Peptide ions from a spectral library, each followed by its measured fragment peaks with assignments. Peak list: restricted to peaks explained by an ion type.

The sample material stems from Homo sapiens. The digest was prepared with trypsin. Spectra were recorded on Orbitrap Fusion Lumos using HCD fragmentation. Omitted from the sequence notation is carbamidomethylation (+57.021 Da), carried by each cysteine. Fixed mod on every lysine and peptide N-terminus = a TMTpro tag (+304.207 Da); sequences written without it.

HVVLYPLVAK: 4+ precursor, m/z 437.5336
916.556: 128 b5, 888.560: 23 a5, 753.494: 255 b4, 725.499: 26 a4, 640.410: 312 b3, 621.425: 139 y3,
541.342: 284 b2, 522.357: 651 y2, 513.347: 31 a2, 507.309: 35 b6^2+, 458.782: 159 b5^2+, 451.320: 484 y1,
442.273: 337 b1, 377.251: 960 b4^2+, 374.207: 25 int LYP, 320.709: 999 b3^2+, 305.214: 45 intact tag, 271.174: 392 b2^2+,
261.682: 26 y2^2+, 261.123: 25 int YP, 233.128: 22 int YP-28, 221.640: 80 b1^2+, 211.144: 40 int PL, 183.149: 112 int PL-28,
136.076: 218 imm(Y)
Conf.: near certain, 99%

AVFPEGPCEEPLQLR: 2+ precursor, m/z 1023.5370
1741.857: 82 b13-17, 1670.818: 239 y14, 1571.752: 481 y13, 1424.683: 999 y12, 1420.675: 71 b10, 1407.668: 52 y12-17,
1327.631: 55 y11, 1198.587: 447 y10, 1141.566: 117 y9, 1014.532: 51 p-18^2+, 905.505: 54 b6, 848.484: 142 b5,
755.440: 104 y6, 626.398: 312 y5, 622.388: 557 b3, 609.373: 41 y5-17, 594.393: 103 a3, 475.320: 560 b2,
447.325: 80 a2, 376.251: 497 b1, 348.256: 90 a1, 339.202: 57 int PLQ, 305.214: 116 intact tag, 175.119: 98 y1
Conf.: near certain, 99%